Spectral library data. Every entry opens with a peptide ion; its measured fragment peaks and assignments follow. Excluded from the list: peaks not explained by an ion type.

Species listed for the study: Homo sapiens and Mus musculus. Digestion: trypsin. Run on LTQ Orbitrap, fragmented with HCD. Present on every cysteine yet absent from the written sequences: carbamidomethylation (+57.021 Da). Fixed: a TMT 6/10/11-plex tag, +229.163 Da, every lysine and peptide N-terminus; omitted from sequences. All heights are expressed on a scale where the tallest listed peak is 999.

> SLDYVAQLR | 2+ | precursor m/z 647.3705
112.087 40 imm. R-NH3
136.075 154 imm. Y
158.092 151 y1-NH3
175.118 558 y1
230.170 999 intact tag
271.176 101 y2-NH3
288.202 77 y2
317.202 151 b1
402.291 43 a2
412.272 38 b2-H2O
430.285 82 b2
487.300 56 y4
545.313 450 b3
680.381 52 a4
708.375 426 b4
749.429 397 y6
779.449 49 a5
807.443 274 b5
864.455 87 y7
878.480 213 b6
977.539 93 y8
1006.539 106 b7
Confidence: 0.99